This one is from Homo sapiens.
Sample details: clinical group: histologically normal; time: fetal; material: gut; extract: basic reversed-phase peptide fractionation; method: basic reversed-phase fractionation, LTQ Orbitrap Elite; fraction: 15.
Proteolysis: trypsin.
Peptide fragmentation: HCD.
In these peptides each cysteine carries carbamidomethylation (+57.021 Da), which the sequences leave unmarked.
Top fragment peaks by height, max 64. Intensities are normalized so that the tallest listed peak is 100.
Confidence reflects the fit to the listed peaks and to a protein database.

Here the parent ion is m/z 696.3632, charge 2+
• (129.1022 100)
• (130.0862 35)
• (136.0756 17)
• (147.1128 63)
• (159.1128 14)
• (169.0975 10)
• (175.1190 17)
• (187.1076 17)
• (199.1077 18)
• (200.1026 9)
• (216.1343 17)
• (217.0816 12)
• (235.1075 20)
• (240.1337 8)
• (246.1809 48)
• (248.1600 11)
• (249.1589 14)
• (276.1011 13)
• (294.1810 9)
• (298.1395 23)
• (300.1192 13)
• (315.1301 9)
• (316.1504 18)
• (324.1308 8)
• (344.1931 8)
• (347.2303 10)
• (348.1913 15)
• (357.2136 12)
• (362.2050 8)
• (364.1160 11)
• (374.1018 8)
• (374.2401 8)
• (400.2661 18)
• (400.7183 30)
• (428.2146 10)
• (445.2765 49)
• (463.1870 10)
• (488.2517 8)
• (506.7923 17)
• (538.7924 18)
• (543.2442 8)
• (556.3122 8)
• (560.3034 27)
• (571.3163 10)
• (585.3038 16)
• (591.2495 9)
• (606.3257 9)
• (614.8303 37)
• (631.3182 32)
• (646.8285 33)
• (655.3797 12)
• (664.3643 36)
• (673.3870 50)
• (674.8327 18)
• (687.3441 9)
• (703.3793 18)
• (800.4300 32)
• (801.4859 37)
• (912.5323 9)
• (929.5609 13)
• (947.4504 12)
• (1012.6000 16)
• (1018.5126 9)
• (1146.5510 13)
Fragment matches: 129.1022 = y1-H2O | 130.0862 = y1-NH3 | 147.1128 = y1 | 159.1128 = a2 | 169.0975 = b2-H2O | 187.1076 = b2 | 200.1026 = AQ internal | 217.0816 = SE internal | 246.1809 = y2 | 276.1011 = M[+15.9949]Q internal | 298.1395 = b3-H2O | 315.1301 = DAQ internal | 316.1504 = b3 | 357.2136 = y3-NH3 | 364.1160 = SEM[+15.9949] internal | 374.2401 = y3 | 428.2146 = LDAQ internal | 445.2765 = y4 | 463.1870 = b4 | 506.7923 = y9-CH4SO²⁺ | 538.7924 = y9²⁺ | 560.3034 = y5 | 591.2495 = b5 | 614.8303 = y11-CH4SO²⁺ | 646.8285 = y11²⁺ | 655.3797 = y6-H2O | 664.3643 = p-CH4SO²⁺ | 673.3870 = y6 | 801.4859 = y7 | 947.4504 = b8 | 1146.5510 = b10
Candidates, best first: {"VSEM[+15.9949]QKLDAQVK": "99%"}
Modifications: oxidation on M4 | Calculated monoisotopic mass: 1390.7126 Da | Protein: Dolichyl-diphosphooligosaccharide--protein glycosyltransferase subunit 1 (RPN1, P04843) | Position in protein: 548-559 | Residues the ladder does not order: none